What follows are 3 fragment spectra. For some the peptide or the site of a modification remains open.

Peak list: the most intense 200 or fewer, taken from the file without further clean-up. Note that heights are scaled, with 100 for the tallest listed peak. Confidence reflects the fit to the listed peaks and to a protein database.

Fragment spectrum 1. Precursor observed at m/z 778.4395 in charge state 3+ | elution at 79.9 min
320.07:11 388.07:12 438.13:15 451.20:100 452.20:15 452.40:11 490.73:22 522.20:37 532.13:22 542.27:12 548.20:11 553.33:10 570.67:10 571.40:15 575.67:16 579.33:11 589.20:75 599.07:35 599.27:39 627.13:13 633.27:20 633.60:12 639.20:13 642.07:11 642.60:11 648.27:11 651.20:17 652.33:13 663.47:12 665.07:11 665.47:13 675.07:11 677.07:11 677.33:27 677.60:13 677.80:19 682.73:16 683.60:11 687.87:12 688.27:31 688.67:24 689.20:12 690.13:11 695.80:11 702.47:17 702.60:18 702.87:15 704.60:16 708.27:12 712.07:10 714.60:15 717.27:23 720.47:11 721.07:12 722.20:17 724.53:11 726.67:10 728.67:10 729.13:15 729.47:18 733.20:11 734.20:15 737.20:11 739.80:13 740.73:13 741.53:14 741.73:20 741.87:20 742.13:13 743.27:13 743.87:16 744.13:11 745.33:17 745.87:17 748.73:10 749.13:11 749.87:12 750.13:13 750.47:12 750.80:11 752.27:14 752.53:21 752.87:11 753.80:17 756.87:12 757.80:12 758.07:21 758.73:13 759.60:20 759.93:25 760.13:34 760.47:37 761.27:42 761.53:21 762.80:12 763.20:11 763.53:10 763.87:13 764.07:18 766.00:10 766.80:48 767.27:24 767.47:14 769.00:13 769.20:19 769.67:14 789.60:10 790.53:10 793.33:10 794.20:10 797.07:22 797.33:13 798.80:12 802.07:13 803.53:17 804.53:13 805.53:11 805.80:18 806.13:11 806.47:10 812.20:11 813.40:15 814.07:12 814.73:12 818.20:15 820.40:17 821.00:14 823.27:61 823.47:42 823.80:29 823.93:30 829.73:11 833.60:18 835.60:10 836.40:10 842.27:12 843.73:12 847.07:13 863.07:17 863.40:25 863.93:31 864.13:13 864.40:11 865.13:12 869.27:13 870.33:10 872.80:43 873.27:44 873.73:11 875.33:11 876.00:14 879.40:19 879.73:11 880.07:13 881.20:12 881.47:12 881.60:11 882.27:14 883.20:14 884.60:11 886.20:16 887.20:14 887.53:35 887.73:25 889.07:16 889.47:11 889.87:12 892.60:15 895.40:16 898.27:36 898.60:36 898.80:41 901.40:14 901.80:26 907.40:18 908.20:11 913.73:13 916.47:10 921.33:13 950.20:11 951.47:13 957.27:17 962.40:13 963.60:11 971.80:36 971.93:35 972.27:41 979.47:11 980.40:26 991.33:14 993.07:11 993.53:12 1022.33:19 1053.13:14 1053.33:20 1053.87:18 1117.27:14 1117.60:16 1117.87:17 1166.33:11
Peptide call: (+304.21)-TFVNITPAEVGVLVGK(+114.03)DR
Assignment confidence: low
Fragment ions: 532.13 [y3], 589.20 [y4], 688.27 [y5], 553.33 [b2], 879.40 [b5], 766.80 [b12 2+], 823.27 [b13 2+], 873.27 [b14 2+], 863.93 [b14-H2O 2+]

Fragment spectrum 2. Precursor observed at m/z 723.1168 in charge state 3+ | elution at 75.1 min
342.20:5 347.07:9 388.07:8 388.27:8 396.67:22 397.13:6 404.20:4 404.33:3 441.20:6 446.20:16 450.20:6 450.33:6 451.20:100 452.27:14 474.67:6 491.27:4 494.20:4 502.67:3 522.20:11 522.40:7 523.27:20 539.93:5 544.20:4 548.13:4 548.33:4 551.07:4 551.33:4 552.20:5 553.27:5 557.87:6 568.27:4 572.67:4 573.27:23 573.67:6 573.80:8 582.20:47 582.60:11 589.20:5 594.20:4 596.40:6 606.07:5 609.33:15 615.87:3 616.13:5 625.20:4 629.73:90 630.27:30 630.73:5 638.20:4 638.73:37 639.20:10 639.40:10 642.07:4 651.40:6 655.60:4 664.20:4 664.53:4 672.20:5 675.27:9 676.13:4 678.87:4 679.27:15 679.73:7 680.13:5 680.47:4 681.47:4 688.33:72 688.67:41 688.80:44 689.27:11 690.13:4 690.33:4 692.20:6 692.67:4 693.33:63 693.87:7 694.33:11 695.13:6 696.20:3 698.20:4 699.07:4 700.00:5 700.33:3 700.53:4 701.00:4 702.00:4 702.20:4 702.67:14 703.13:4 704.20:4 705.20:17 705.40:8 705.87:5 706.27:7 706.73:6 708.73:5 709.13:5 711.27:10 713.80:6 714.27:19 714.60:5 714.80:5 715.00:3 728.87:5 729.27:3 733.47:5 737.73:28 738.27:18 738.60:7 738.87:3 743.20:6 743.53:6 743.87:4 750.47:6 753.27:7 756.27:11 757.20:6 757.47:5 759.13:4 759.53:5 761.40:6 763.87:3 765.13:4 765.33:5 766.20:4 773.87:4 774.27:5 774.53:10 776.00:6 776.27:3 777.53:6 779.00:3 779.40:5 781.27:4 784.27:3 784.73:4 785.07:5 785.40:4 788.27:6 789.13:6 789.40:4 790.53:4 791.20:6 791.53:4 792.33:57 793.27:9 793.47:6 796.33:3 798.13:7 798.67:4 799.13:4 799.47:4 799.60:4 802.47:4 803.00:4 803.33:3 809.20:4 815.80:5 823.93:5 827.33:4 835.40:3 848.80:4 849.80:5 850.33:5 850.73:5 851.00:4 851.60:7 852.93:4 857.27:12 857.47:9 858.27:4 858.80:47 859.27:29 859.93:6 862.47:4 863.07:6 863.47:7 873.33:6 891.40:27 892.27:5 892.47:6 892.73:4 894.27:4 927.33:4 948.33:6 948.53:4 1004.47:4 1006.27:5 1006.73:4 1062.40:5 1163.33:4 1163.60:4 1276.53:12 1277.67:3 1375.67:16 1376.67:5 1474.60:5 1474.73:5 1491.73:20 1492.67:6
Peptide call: (+304.21)-VFIGNLNTLVVK(+114.03)K(+304.21)
Assignment confidence: high
Backbone bonds with an ion: 8 of 12
Fragment ions: 451.20 [y1], 693.33 [y2], 347.07 [y2 2+], 792.33 [y3], 396.67 [y3 2+], 891.40 [y4], 446.20 [y4 2+], 404.20 [b1], 835.40 [b5], 948.53 [b6], 1163.60 [b8], 582.20 [b8 2+], 1276.53 [b9], 638.73 [b9 2+], 1375.67 [b10], 688.33 [b10 2+], 1474.73 [b11], 737.73 [b11 2+], 858.80 [b12 2+], 675.27 [y2-H2O], 573.27 [b8-H2O 2+], 629.73 [b9-H2O 2+], 679.27 [b10-H2O 2+], 523.27 [a2], 452.27 [y1 iso1], 676.13 [y2-H2O iso1], 793.27 [y3 iso1], 892.27 [y4 iso1], 1277.67 [b9 iso1], 1376.67 [b10 iso1]

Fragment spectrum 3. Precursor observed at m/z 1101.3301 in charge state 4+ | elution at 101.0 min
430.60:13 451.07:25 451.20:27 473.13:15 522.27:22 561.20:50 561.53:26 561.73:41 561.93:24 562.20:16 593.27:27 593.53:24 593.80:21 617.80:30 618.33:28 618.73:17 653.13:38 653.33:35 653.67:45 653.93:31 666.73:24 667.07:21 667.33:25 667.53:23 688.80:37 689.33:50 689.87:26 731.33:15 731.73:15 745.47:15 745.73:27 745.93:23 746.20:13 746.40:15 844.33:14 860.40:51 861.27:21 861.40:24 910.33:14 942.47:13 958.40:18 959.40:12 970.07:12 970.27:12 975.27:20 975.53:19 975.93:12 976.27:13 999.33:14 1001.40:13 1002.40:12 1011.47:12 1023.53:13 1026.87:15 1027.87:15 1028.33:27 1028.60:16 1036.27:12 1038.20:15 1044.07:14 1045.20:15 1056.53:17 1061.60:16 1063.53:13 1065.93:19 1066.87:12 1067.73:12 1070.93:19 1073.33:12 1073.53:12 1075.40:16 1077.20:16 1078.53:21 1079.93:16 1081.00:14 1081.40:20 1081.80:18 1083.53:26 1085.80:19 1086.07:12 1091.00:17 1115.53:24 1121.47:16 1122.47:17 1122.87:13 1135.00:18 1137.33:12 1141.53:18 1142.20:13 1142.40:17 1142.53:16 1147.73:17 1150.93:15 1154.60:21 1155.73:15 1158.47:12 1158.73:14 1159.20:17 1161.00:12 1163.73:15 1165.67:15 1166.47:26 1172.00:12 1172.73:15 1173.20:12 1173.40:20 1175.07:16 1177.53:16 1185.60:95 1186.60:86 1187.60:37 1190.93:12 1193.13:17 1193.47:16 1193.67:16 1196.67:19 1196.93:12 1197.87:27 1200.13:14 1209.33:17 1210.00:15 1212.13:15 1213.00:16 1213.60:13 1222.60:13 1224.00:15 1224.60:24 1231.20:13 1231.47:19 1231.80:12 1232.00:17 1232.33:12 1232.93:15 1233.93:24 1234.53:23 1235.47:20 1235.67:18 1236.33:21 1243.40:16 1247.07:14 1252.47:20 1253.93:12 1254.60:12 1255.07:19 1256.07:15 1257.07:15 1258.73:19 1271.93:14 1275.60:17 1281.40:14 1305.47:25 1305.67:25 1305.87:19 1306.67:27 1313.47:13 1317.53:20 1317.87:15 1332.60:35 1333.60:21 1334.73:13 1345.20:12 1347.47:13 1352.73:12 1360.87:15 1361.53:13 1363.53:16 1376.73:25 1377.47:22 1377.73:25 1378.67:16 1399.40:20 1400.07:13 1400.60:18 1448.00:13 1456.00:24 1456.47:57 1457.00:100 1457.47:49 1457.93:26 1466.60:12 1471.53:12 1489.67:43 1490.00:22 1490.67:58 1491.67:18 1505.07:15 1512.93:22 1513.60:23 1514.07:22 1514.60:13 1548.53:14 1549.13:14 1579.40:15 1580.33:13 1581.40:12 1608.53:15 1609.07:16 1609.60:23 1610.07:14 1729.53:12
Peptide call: (+304.21)-ALELLNYLAALNDDGDLTELGSMMAEFPLDPQLAK(+304.21) as its M+2 isotope
Assignment confidence: very high
Backbone bonds with an ion: 15 of 34 | Source protein: ATP-dependent RNA helicase DHX15 (DHX15, O43143)
Fragment ions: 451.20 [y1], 522.27 [y2], 860.40 [y5], 975.53 [y6], 1185.60 [y8], 1332.60 [y9], 1091.00 [y17 2+], 1141.53 [y18 2+], 1456.47 [y24 2+], 731.33 [b4], 844.33 [b5], 1121.47 [b7], 1234.53 [b8], 1305.67 [b9], 653.33 [b9 2+], 1376.73 [b10], 688.80 [b10 2+], 1489.67 [b11], 618.33 [b3 or y3-NH3], 958.40 [b6 or y6-NH3], 861.27 [y5 iso1], 1186.60 [y8 iso1], 1235.47 [b8 iso1], 1333.60 [y9 iso1]

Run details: Material from Homo sapiens was analysed. Recorded for this sample: material: pluripotent stem cell chromatin; extract: anti-PCGF3+5 chromatin immunoprecipitation (RIME). Protease used: trypsin. MS/MS on Orbitrap Fusion Lumos, fragmentation by CID. The fragment scans are low resolution (about ±0.5 m/z).